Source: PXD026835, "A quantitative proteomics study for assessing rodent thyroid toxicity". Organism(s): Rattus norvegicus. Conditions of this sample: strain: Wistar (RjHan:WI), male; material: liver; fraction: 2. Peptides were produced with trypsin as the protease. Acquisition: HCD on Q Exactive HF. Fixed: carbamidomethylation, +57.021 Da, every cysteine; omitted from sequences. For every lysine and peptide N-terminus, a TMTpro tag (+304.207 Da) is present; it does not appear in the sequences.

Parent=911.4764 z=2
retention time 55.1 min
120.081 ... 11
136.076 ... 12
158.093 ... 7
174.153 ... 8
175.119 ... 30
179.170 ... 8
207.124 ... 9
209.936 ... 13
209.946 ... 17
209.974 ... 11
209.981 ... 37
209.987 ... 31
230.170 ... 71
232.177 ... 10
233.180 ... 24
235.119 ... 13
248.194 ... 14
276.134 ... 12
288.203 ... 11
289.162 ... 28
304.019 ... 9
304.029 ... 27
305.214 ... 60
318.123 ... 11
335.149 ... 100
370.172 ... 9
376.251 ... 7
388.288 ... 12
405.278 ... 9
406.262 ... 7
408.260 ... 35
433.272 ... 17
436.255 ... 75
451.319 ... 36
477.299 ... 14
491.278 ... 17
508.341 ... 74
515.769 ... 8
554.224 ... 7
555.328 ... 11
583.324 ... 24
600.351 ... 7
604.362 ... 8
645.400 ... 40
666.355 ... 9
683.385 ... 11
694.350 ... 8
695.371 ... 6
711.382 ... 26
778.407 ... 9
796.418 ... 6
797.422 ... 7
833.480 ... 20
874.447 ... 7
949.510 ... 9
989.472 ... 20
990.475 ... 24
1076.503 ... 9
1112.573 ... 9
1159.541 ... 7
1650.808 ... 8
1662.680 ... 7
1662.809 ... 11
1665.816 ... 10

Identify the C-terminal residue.
K, that is, lysine.

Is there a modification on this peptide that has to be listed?
Negative.

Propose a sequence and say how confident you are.
MFQYDSTHGK, 0.99

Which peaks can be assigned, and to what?
451.319 is y1, 508.341 is y2, 645.400 is y3, 833.480 is y5, 436.255 is b1, 583.324 is b2, 711.382 is b3, 874.447 is b4, 989.472 is b5, 1076.503 is b6, 694.350 is b3-NH3, 1159.541 is b7-H2O, 408.260 is a1, 555.328 is a2, 683.385 is a3, 554.224 is internal FQYD, 120.081 is F immonium, 136.076 is Y immonium, 305.214 is whole tag, 990.475 is b5 isotope